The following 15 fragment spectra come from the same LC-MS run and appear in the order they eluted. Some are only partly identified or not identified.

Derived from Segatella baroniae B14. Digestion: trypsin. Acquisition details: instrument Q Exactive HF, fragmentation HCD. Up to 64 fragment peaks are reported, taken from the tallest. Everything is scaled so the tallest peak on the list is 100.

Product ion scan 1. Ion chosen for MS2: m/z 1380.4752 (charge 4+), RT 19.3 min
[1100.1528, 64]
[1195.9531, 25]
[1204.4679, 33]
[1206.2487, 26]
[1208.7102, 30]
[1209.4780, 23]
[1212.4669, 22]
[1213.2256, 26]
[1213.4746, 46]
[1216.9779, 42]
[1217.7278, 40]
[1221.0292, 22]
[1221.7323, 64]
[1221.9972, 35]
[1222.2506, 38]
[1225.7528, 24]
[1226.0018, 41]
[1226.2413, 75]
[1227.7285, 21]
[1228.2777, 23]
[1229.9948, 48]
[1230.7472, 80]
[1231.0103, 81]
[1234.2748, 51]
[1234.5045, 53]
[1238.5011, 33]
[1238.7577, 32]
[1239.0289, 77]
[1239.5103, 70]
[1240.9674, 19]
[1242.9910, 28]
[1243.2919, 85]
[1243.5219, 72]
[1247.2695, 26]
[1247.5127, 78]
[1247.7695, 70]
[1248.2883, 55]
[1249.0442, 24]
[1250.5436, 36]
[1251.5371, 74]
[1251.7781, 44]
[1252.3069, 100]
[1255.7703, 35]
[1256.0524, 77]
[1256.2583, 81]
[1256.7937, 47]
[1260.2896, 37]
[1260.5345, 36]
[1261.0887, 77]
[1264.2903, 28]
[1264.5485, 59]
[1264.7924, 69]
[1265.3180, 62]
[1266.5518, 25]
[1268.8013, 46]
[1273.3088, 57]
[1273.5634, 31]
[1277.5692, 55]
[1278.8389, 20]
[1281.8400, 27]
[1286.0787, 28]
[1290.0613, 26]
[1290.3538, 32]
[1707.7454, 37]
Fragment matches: -
Call: no confident match
Measured neutral mass: 5517.872 Da

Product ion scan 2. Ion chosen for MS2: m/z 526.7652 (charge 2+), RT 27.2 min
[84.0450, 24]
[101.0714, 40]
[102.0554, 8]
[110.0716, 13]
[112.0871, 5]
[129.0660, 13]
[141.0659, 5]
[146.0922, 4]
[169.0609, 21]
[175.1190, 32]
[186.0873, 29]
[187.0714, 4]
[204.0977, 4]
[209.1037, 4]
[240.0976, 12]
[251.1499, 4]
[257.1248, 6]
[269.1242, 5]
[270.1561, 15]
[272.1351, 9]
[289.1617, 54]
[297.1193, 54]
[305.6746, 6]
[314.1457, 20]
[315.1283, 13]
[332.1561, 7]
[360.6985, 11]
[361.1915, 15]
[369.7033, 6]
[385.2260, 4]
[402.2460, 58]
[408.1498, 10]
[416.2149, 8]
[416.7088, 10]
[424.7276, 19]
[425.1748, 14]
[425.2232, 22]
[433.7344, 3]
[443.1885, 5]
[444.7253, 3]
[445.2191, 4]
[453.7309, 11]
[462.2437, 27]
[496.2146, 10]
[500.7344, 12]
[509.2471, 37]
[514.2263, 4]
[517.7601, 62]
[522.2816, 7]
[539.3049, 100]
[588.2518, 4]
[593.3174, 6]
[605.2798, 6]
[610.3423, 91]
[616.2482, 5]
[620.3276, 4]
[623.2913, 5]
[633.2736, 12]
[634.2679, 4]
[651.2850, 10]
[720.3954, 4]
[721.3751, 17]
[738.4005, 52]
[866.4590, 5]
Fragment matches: -
Call: no confident match
Measured neutral mass: 1051.516 Da

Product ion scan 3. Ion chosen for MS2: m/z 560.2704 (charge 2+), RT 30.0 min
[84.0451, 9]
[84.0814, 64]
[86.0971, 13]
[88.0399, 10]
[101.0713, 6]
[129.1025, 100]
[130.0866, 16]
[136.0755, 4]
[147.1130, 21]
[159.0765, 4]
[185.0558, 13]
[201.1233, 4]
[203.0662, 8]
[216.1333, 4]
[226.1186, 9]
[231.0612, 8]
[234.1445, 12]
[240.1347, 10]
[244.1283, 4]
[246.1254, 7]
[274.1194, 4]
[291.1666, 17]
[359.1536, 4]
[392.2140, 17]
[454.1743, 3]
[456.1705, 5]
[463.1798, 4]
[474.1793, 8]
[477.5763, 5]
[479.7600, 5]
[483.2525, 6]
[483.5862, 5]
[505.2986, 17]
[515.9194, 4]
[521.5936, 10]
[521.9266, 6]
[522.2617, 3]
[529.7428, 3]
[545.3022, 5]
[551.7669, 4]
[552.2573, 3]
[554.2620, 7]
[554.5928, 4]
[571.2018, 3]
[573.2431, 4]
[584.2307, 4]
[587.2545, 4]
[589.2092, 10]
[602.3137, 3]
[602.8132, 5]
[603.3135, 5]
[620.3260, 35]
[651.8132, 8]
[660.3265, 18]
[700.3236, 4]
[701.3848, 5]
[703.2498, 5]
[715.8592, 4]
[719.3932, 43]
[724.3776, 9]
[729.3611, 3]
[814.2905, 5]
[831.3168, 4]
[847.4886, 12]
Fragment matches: -
Call: none found
Measured neutral mass: 1118.526 Da

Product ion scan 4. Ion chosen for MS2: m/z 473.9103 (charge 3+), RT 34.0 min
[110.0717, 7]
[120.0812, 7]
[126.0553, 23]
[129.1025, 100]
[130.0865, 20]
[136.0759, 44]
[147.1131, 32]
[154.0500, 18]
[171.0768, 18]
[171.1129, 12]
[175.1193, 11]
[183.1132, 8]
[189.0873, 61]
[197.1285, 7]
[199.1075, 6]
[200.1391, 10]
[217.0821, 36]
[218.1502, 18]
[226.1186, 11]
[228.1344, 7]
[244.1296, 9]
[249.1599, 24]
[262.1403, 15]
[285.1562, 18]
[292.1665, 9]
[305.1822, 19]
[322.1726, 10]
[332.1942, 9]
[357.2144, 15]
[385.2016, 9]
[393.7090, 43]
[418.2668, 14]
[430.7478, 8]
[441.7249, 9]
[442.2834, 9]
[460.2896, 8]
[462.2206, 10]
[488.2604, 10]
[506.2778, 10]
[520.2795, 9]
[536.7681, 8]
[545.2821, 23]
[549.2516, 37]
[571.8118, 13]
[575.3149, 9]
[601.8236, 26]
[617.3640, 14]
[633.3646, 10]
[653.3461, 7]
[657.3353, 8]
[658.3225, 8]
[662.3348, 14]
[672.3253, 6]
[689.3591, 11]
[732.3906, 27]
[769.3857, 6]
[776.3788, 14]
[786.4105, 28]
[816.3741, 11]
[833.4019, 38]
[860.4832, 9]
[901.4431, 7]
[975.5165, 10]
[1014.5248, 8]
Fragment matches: -
Call: unassigned
Measured neutral mass: 1418.709 Da
A peptide near this m/z would explain some peaks: LYKLDPNDKNAK/3 at m/z 473.59, with y1 147.1131, y2 218.1502, y3 332.1942, y4 460.2896, y5 575.3149, b5 633.3646, y6 689.3591, y7 786.4105, y8 901.4431, y9 1014.5248

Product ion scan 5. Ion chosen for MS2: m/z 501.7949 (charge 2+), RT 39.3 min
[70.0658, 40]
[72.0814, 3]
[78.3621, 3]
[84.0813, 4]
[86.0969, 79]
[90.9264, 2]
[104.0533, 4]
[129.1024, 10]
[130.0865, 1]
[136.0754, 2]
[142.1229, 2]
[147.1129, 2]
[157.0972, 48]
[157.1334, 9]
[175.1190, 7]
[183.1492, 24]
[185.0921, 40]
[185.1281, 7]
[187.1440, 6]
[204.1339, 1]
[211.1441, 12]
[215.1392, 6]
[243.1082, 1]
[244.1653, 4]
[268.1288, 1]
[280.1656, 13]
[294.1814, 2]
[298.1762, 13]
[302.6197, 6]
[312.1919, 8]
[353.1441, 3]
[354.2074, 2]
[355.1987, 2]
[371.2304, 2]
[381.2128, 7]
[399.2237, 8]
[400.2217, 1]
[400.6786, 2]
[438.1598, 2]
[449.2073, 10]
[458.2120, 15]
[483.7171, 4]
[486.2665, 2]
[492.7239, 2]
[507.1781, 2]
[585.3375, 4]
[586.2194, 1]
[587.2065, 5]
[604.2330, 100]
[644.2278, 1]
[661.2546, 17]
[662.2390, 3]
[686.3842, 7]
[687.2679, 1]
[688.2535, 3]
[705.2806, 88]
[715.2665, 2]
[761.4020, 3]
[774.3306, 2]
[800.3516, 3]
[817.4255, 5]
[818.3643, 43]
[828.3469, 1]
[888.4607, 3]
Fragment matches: -
Call: none found
Measured neutral mass: 1001.575 Da
A peptide near this m/z would explain some peaks: IAMTVNQPK/2 at m/z 501.28, with y1 147.1129, b2 185.1281, y2 244.1653, y4 486.2665, y5 585.3375, y6 686.3842, y7 817.4255, y8 888.4607

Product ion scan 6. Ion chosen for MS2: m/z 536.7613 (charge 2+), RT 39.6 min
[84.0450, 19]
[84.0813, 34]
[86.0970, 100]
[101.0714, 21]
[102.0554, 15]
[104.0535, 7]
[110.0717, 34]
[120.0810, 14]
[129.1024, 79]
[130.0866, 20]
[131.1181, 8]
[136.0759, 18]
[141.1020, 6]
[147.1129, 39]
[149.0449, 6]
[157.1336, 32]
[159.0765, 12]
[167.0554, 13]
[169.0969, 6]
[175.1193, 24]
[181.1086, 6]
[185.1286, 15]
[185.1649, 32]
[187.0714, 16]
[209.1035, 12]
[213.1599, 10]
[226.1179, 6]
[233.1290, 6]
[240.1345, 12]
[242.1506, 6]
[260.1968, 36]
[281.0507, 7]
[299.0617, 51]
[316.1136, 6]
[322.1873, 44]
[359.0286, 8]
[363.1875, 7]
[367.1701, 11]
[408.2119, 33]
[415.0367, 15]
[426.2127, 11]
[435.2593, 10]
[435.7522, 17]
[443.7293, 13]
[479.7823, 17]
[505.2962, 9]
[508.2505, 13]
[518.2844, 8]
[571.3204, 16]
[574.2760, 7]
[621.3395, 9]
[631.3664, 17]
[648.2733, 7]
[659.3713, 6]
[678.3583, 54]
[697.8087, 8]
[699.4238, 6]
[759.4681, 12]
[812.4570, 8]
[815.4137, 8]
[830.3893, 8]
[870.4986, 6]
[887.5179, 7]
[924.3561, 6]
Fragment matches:
m/z 175.1193: y1
m/z 508.2505: y4
m/z 621.3395: y5
m/z 678.3583: y6
m/z 815.4137: y7
m/z 408.2119: y7^2
m/z 443.7293: y8^2
m/z 187.0714: b2
m/z 159.0765: a2
m/z 84.0450: imm E-H2O
m/z 86.0970: imm L/I
m/z 102.0554: imm E
m/z 110.0717: imm H
m/z 120.0810: imm F
Call: ADAHGLGFER (95%)
Molecular formula: C46H69N15O15
Theoretical neutral mass: 1071.5098 Da
Bond coverage: 6 of 9
Measured neutral mass: 1071.508 Da

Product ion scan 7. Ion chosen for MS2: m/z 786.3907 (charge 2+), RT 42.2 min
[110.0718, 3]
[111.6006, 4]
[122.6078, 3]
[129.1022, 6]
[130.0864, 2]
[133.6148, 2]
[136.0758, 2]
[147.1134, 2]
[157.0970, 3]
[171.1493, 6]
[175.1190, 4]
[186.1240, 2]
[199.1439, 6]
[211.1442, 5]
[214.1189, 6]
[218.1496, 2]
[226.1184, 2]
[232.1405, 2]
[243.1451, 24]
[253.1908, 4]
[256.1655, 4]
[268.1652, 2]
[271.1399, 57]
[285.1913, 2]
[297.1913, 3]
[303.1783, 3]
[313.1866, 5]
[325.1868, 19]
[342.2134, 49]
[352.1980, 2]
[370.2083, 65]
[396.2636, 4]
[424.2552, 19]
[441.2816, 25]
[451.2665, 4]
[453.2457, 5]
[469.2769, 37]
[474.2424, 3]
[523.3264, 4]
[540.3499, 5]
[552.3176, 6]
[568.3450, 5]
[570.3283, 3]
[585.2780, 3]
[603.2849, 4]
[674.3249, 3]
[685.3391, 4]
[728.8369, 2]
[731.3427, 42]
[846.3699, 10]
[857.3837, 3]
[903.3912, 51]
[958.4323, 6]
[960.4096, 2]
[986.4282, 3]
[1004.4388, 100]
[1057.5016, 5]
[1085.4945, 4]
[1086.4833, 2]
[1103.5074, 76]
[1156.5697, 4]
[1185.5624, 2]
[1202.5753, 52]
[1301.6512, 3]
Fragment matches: -
Call: no confident match
Measured neutral mass: 1570.767 Da

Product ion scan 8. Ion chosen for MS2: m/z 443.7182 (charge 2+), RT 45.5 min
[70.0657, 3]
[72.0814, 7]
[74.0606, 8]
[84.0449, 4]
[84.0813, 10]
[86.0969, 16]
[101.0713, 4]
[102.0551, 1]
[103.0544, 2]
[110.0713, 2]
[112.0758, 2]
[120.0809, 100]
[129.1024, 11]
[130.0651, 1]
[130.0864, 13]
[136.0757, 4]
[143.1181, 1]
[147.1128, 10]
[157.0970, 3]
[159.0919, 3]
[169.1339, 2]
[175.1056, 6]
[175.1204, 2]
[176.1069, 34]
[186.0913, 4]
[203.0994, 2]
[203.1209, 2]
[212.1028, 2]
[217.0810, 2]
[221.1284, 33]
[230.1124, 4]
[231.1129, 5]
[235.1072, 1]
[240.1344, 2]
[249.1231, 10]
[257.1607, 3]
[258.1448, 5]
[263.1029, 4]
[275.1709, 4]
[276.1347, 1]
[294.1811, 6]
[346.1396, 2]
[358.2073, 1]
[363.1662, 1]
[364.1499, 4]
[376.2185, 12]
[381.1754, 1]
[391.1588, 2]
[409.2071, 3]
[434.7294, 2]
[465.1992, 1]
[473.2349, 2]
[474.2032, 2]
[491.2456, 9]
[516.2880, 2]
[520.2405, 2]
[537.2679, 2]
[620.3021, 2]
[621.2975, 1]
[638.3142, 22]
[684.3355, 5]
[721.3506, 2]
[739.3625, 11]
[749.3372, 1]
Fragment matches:
m/z 147.1128: y1
m/z 275.1709: y2
m/z 376.2185: y3
m/z 491.2456: y4
m/z 638.3142: y5
m/z 739.3625: y6
m/z 249.1231: b2
m/z 129.1024: y1-H2O
m/z 130.0864: y1-NH3
m/z 257.1607: y2-H2O
m/z 258.1448: y2-NH3
m/z 358.2073: y3-H2O
m/z 473.2349: y4-H2O
m/z 620.3021: y5-H2O
m/z 721.3506: y6-H2O
m/z 231.1129: b2-H2O
m/z 221.1284: a2
m/z 212.1028: TQ-H2O internal
m/z 217.0810: DT internal
m/z 230.1124: TQ internal
m/z 235.1072: FD-CO internal
m/z 263.1029: FD internal
m/z 346.1396: TFD-H2O internal
m/z 364.1499: TFD internal
m/z 465.1992: TFDT internal
m/z 74.0606: imm T
m/z 84.0449: imm Q-NH3
m/z 84.0813: imm K-NH3
m/z 101.0713: imm Q
m/z 120.0809: imm F
Call: FTFDTQK (90%)
Molecular formula: C41H59N9O13
Theoretical neutral mass: 885.4232 Da
Bond coverage: 6 of 6
Measured neutral mass: 885.422 Da

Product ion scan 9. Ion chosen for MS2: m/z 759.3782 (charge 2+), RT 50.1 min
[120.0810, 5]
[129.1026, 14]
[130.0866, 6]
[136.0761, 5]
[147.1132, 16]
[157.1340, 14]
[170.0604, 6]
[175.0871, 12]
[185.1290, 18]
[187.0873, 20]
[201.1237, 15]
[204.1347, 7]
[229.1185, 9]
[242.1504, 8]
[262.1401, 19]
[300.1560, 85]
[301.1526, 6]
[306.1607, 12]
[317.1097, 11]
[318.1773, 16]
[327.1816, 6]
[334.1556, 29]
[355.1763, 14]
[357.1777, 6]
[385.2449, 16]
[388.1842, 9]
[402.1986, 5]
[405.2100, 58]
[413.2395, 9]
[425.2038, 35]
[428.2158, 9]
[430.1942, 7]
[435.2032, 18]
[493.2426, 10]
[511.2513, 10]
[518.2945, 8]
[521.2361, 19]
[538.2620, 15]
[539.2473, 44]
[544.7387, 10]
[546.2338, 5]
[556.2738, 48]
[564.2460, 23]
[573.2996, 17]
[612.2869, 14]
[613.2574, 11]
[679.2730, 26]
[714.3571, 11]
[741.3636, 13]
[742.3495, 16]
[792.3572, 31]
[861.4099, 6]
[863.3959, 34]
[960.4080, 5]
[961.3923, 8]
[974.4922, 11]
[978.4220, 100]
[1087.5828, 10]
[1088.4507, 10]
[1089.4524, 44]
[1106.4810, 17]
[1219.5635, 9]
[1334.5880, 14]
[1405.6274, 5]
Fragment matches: -
Call: unknown
Measured neutral mass: 1516.742 Da

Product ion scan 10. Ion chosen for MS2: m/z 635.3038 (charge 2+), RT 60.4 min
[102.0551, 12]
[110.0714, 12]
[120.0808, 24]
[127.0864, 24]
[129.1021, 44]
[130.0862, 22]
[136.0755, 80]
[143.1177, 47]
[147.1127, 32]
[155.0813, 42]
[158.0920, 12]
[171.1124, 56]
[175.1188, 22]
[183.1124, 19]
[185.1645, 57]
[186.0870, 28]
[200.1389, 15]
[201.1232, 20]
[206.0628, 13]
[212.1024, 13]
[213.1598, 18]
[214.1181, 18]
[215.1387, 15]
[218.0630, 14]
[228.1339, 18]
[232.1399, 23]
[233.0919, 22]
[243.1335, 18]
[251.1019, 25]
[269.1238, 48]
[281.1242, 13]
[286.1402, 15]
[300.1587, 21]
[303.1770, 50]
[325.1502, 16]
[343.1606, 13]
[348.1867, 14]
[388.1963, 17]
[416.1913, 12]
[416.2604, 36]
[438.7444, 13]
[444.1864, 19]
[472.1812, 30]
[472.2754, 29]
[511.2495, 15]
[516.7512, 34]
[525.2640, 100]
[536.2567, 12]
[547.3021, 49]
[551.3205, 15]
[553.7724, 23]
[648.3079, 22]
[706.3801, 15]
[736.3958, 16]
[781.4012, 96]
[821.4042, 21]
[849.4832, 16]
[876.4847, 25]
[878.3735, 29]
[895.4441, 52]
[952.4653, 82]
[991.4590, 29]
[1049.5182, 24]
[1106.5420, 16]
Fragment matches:
m/z 175.1188: y1
m/z 232.1399: y2
m/z 303.1770: y3
m/z 416.2604: y4
m/z 547.3021: y5
m/z 781.4012: y7
m/z 895.4441: y8
m/z 952.4653: y9
m/z 1049.5182: y10
m/z 525.2640: y10^2
m/z 1106.5420: y11
m/z 553.7724: y11^2
m/z 158.0920: y1-NH3
m/z 516.7512: y10-NH3^2
m/z 472.1812: b5-NH3
m/z 127.0864: GP-CO internal
m/z 155.0813: GP internal
m/z 212.1024: GPG internal
m/z 269.1238: PGN internal
m/z 416.1913: PGNF internal
m/z 120.0808: imm F
m/z 136.0755: imm Y
Call: YGPGNFSMIAGR (99%)
Molecular formula: C56H84N16O16S
Theoretical neutral mass: 1268.5972 Da
Bond coverage: 10 of 11
Measured neutral mass: 1268.593 Da

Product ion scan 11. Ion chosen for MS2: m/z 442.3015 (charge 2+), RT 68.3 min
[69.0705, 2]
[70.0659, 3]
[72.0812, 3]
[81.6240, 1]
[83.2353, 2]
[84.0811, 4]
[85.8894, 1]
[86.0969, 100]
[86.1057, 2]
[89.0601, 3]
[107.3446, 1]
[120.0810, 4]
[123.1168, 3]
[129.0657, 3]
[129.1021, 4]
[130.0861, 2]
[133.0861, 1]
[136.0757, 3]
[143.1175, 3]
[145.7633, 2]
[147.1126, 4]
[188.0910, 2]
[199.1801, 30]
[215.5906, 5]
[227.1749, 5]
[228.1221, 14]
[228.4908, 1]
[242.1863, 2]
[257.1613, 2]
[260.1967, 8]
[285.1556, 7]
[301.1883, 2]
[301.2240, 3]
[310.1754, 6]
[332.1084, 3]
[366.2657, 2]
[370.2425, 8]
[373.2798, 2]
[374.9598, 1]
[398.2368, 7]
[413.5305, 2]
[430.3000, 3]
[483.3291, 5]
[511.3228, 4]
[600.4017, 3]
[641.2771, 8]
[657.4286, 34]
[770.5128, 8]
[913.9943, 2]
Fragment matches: -
Call: no reliable match
Measured neutral mass: 882.588 Da

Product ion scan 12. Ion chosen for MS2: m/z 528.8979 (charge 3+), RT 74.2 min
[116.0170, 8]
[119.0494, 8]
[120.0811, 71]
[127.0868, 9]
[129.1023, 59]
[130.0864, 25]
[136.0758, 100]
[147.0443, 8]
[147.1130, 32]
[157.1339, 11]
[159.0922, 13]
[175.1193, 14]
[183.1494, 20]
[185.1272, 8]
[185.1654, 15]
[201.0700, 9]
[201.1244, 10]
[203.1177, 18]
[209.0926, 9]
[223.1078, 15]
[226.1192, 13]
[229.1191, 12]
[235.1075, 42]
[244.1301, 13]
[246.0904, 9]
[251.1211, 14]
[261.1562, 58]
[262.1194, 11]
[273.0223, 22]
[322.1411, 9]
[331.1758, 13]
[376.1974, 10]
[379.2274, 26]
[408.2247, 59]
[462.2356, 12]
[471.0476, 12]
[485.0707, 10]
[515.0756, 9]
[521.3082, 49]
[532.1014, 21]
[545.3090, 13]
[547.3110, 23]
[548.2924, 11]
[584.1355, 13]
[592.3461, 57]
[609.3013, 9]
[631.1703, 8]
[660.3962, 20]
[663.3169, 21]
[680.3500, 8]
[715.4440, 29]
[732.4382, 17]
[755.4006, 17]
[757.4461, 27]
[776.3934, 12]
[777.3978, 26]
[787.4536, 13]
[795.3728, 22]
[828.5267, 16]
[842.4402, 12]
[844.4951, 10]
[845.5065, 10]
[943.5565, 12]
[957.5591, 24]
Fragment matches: -
Call: unassigned
Measured neutral mass: 1583.672 Da

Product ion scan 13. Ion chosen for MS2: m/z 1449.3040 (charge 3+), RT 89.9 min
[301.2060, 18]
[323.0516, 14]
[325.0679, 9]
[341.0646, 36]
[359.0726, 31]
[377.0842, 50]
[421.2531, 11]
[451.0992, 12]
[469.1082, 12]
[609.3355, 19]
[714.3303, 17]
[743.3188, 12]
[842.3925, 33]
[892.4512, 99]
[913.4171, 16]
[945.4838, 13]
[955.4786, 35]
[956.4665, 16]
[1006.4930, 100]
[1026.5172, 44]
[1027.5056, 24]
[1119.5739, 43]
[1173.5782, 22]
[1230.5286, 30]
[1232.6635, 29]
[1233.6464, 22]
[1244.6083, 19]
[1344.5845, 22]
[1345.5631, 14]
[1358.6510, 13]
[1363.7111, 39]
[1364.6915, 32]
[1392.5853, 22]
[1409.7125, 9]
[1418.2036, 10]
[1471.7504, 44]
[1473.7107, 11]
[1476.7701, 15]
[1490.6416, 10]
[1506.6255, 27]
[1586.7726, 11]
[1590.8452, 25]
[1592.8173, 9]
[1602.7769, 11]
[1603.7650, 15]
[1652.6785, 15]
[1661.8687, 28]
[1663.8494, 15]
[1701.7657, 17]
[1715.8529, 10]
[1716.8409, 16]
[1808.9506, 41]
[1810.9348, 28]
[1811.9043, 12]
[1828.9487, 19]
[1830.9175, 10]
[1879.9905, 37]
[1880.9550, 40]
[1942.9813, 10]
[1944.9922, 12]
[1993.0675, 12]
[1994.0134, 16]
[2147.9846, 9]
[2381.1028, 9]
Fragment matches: -
Call: no reliable match
Measured neutral mass: 4344.890 Da

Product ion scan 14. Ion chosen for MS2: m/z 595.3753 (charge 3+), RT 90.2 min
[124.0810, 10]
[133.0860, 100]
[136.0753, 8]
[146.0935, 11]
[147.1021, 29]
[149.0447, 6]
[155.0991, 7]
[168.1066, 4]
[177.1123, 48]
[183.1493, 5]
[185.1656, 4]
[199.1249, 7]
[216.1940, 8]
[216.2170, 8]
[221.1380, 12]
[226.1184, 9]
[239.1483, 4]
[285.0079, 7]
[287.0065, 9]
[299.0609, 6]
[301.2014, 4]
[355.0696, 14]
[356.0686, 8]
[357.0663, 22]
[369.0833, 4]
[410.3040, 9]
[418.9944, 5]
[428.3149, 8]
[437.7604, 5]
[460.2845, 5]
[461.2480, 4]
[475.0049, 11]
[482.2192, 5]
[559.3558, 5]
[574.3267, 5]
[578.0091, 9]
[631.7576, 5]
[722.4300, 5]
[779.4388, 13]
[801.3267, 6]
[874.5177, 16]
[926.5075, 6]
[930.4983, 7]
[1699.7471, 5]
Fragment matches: -
Call: unidentified
Measured neutral mass: 1783.104 Da

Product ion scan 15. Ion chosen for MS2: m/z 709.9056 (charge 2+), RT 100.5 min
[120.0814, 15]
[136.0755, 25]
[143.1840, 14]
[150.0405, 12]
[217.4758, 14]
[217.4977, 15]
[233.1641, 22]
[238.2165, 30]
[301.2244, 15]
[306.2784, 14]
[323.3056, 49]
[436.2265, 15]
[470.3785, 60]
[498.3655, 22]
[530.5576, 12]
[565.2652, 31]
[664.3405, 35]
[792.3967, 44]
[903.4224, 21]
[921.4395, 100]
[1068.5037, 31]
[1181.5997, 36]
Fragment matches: -
Call: not identified
Measured neutral mass: 1417.797 Da